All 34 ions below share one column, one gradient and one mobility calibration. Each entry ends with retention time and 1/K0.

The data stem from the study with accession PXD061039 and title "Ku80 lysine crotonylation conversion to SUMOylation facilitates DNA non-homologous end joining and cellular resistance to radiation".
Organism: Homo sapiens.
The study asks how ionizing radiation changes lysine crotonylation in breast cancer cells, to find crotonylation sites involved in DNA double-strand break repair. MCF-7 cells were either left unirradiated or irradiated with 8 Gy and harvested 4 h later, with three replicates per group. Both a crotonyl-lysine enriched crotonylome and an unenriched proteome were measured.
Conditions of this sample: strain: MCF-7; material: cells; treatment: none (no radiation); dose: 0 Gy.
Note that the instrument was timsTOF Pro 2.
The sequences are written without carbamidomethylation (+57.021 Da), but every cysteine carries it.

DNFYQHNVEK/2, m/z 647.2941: 7.9 min, 1/K0 0.958
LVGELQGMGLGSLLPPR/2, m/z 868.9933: 73.7 min, 1/K0 1.128
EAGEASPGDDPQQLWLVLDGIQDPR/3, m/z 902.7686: 80.3 min, 1/K0 1.085
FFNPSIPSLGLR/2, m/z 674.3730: 63.2 min, 1/K0 0.958
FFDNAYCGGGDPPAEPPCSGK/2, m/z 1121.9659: 33.9 min, 1/K0 1.200
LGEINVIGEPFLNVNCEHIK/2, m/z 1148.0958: 63.3 min, 1/K0 1.311
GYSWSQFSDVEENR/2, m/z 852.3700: 41.6 min, 1/K0 1.068
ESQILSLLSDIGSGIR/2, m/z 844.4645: 82.9 min, 1/K0 1.109
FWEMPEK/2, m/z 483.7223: 29.6 min, 1/K0 0.830
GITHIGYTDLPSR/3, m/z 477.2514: 25.1 min, 1/K0 0.796
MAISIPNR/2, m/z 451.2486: 24.8 min, 1/K0 0.790
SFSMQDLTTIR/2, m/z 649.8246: 50.5 min, 1/K0 0.948
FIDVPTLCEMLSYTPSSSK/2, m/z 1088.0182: 80.3 min, 1/K0 1.222
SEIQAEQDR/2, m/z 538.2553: 0.6 min, 1/K0 0.873
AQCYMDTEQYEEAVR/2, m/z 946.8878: 31.7 min, 1/K0 1.119
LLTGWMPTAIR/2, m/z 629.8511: 58.4 min, 1/K0 0.927
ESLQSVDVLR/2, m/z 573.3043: 31.9 min, 1/K0 0.902
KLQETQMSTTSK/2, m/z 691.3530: 1.7 min, 1/K0 0.950
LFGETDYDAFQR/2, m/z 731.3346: 43.5 min, 1/K0 1.001
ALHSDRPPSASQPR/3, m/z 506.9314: 3.5 min, 1/K0 0.914
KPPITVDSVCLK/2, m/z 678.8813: 25.9 min, 1/K0 0.993
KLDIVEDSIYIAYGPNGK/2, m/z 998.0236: 54.9 min, 1/K0 1.185
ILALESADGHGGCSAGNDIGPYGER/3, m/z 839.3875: 34.4 min, 1/K0 0.946
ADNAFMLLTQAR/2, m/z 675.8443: 53.8 min, 1/K0 0.990
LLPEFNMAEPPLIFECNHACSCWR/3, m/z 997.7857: 77.2 min, 1/K0 1.036
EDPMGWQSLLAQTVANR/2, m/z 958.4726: 75.6 min, 1/K0 1.159
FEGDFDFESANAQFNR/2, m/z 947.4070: 50.5 min, 1/K0 1.123
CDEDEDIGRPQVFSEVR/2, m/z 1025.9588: 32.2 min, 1/K0 1.187
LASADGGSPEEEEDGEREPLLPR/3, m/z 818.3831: 27.9 min, 1/K0 1.026
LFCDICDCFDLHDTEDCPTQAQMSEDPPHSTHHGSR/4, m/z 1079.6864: 41.6 min, 1/K0 1.069
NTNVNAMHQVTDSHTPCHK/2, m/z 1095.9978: 6.2 min, 1/K0 1.222
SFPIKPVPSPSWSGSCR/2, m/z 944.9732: 37.7 min, 1/K0 1.140
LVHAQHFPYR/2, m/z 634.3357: 7.5 min, 1/K0 0.972
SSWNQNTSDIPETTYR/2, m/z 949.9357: 28.4 min, 1/K0 1.116